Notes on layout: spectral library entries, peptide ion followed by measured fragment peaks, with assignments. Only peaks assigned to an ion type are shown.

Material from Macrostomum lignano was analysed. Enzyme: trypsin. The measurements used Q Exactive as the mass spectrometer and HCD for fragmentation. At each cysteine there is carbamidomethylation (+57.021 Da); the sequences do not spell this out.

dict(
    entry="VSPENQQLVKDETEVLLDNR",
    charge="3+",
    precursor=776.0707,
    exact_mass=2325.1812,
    mz_values=np.array([112.09, 159.11, 175.12, 187.11, 289.16, 404.19, 517.27, 630.36, 666.35, 710.35, 714.04, 729.43, 858.47, 959.52, 1070.55, 1203.58]),
    intensity_values=np.array([47, 49, 30, 36, 100, 33, 46, 58, 24, 25, 27, 34, 29, 29, 48, 27]),
    annotation=["R-NH3 immonium", "a(2)", "y(1)", "b(2)", "y(2)", "y(3)", "y(4)", "y(5)", "y(11)^2+", "int. PENQQL", "y(18)^3+", "y(6)", "y(7)", "y(8)", "y(18)^2+", "y(10)"]
)
Estimated probability: 99%

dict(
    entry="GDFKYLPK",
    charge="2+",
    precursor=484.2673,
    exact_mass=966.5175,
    mz_values=np.array([120.08, 129.10, 130.09, 136.08, 147.11, 226.16, 244.17, 398.24, 448.22, 520.31, 724.36]),
    intensity_values=np.array([75, 100, 18, 23, 24, 22, 59, 6, 5, 6, 5]),
    annotation=["F immonium", "y(1)-H2O", "y(1)-NH3", "Y immonium", "y(1)", "y(2)-H2O", "y(2)", "y(6)^2+", "b(4)", "y(4)", "b(6)"]
)
Estimated probability: 98%